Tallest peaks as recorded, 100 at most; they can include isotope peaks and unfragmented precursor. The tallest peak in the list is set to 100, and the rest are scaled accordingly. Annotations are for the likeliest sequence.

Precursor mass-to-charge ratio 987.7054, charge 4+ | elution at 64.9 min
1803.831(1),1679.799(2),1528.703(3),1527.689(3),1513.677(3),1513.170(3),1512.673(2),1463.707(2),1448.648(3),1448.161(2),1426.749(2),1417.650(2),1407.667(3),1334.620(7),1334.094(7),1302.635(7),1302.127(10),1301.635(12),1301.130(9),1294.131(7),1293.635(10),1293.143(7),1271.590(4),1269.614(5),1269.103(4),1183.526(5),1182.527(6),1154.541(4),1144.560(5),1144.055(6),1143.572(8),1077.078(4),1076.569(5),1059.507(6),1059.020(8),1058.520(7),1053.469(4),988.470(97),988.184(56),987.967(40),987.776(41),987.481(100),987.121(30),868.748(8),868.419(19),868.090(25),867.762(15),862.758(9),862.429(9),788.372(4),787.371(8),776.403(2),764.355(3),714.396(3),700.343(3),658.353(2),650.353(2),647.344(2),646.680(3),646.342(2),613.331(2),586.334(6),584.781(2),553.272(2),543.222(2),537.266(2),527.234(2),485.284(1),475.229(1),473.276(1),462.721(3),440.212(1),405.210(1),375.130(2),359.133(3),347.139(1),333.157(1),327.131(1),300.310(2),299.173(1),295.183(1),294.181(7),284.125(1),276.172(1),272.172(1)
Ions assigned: 553.27 [y5]; 700.34 [y6]; 787.37 [y7]; 462.72 [y8^2+]; 1053.47 [y9]; 527.23 [y9^2+]; 1182.53 [y10]; 543.22 [b5]; 584.78 [b11^2+]; 1527.69 [b14]; 764.36 [b14^2+]; 1334.09 [b25^2+]; 1448.16 [b27^2+]; 1512.67 [b28^2+]; 333.16 [int(FQG)]; 788.37 [y7 isotope]; 1183.53 [y10 isotope]; 1513.17 [b28^2+ isotope]; 1513.68 [b28^2+ 2nd isotope]; 1528.70 [b14 isotope]
Potential peptides: {"HSGNFPGRDSLPFDFQGHSGPPFANVEEHSFSYGGR[Methyl]": "doubtful, 35%"}
Neutral mass: 3946.792 Da

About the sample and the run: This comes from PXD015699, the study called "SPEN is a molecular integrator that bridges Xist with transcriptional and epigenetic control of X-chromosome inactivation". Taxon: Mus musculus. Sample conditions: material: nuclear extract; extract: GFP-trap immunoprecipitate. The proteins were cleaved with trypsin. Fragmentation: HCD; instrument: Q Exactive HF-X.